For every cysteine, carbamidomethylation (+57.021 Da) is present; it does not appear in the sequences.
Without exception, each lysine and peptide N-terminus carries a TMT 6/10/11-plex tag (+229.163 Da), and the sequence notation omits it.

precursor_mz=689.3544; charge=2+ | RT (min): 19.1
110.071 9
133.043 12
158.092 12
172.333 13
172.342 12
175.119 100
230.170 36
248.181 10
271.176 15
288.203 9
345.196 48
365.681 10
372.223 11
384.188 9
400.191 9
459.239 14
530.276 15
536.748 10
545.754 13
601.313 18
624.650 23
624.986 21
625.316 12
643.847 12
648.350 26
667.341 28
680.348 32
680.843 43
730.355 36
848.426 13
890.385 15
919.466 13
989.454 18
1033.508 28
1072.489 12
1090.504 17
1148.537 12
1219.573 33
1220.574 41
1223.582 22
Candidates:
1. DNAAECVTIR | 99%
PTMs: only the fixed ones
Calculated mass: 1376.6921 Da
Precursor mass error: +1.6 ppm
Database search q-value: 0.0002
Source protein: Glycosyltransferase family 4 protein (E8L03_16230, A0ABX6NIA4)
Location: 65-74
Taxon: Oceanidesulfovibrio marinus
Neutral mass: 1376.694 Da
Fragment assignments: 133.043: immonium C(cam); 158.092: y1-NH3; 175.119: y1; 230.170: cleaved tag; 271.176: y2-NH3; 288.203: y2; 345.196: b1; 372.223: y3-NH3; 459.239: b2; 530.276: b3; 601.313: b4; 648.350: y5; 680.348: parent-H2O++; 680.843: parent-NH3++; 730.355: b5; 848.426: y7; 890.385: b6; 919.466: y8; 989.454: b7; 1033.508: y9; 1072.489: b8-H2O; 1090.504: b8

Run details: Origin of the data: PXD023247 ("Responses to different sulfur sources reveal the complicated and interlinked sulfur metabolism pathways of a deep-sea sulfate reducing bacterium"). Sample species: Oceanidesulfovibrio marinus. Protein digestion was performed with trypsin. Fragmentation: HCD; instrument: Q Exactive Plus.